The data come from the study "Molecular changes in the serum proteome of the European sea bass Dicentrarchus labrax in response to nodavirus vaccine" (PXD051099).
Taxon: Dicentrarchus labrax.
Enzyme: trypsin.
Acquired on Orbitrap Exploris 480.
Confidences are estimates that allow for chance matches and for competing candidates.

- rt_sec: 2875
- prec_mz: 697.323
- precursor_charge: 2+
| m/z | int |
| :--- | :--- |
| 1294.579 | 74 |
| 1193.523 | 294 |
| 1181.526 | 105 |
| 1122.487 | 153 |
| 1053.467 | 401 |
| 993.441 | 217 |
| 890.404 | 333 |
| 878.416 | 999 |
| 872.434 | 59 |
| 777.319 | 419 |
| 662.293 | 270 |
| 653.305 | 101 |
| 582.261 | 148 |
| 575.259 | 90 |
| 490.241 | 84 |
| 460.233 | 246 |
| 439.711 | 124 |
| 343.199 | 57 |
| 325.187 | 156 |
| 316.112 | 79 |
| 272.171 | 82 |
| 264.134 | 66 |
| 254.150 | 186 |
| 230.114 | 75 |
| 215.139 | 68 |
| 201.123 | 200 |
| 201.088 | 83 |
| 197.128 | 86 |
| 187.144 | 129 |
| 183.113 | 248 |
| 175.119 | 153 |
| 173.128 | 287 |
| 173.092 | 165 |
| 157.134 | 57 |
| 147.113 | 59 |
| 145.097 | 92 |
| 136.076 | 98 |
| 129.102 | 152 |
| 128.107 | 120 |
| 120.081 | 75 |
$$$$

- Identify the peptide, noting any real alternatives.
  VTAEDPQYWER
Assignment confidence: 0.99
Runners-up: none in contention

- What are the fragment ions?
  136.076: immonium Y | 145.097: int. TA-CO | 173.092: int. TA | 173.128: a2+ | 175.119: y1+ | 183.113: b2-H2O+ | 201.088: int. AE | 201.123: b2+ | 254.150: b3-H2O+ | 316.112: int. AED | 439.711: y6++ | 490.241: y3+ | 575.259: int. PQYW | 653.305: y4+ | 878.416: y6+ | 993.441: y7+ | 1122.487: y8+ | 1193.523: y9+ | 1294.579: y10+

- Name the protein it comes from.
  Ig-like domain-containing protein (A0A8C4H2M8), residues 76 to 86 (shared; other genes: 36).